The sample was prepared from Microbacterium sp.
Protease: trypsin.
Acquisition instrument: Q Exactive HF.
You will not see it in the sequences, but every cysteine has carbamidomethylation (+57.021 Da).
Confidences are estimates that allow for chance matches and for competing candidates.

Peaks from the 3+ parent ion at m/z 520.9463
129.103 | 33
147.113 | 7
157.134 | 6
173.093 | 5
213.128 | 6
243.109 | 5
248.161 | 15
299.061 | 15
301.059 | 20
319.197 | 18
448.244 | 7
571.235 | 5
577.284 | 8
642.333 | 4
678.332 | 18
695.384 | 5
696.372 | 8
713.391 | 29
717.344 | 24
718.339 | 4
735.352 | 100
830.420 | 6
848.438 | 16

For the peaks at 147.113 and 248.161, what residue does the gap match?
A gap of 101.048 fits threonine (T), residue mass 101.048.

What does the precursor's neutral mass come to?
Neutral mass = 3 × (m/z − 1.00728) = 1559.817 Da.

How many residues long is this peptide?
15 residues.

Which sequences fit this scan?
VKNQATAIGTEEATK
Conf.: secure
Other contenders: none in contention

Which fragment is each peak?
y(7) 735.35 | y(1)-H2O 129.10 | b(7) 713.39 | y(7)-H2O 717.34 | y(6) 678.33 | y(3) 319.20 | y(8) 848.44 | y(2) 248.16 | y(5) 577.28 | b(7)-NH3 696.37 | y(1) 147.11 | y(4) 448.24 | y(8)-H2O 830.42 | int. AT 173.09 | b(7)-H2O 695.38 | int. NQ 243.11

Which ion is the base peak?
The signal at m/z 735.352 is annotated y(7): the last 7 residues (GTEEATK), charge 1+.

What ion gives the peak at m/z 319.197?
m/z 319.197: y(3), the last 3 residues (ATK), charge 1+.

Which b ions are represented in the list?
b7.

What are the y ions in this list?
y1, y2, y3, y4, y5, y6, y7 and y8.